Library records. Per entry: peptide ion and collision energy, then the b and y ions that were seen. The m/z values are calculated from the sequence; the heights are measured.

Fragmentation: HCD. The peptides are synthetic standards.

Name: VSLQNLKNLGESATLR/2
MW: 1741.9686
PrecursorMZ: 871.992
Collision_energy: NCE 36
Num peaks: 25
175.119 23 y1
187.108 14 b2
288.203 3 y2
300.192 2 b3
389.251 7 y3
428.250 9 b4
460.288 7 y4
542.293 13 b5
544.807 2 y10++
547.320 31 y5
601.349 2 y11++
655.377 7 b6
658.370 6 y12++
676.362 7 y6
722.399 3 y13++
733.384 63 y7
778.941 9 y14++
822.457 6 y15++
846.468 45 y8
897.515 6 b8
960.511 100 y9
1088.606 85 y10
1201.690 35 y11
1315.733 37 y12
1443.791 10 y13

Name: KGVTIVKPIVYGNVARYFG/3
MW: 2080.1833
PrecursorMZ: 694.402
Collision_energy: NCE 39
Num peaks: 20
186.124 26 b2
223.108 10 y2
285.192 35 b3
386.240 18 b4
412.274 20 b8++
468.816 6 b9++
499.324 39 b5
542.272 12 y4
598.392 47 b6
613.309 37 y5
712.378 20 y6
726.487 26 b7
823.540 4 b8
826.421 22 y7
883.442 100 y8
936.624 4 b9
1046.505 98 y9
1145.574 51 y10
1258.658 10 y11
1355.711 33 y12

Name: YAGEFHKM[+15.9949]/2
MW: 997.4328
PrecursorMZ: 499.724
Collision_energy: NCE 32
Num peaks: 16
166.053 19 y1
235.108 52 b2
289.641 6 y4++
292.129 10 b3
294.148 35 y2
354.163 2 y5++
382.673 26 y6++
418.192 34 y7++
421.172 3 b4
431.207 31 y3
578.276 34 y4
705.299 5 b6
707.318 9 y5
764.340 100 y6
833.394 4 b7
835.377 64 y7

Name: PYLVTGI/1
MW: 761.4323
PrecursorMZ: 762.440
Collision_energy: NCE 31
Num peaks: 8
189.123 2 y2
261.123 77 b2
290.171 9 y3
374.207 100 b3
389.239 5 y4
473.276 21 b4
574.324 6 b5
631.345 4 b6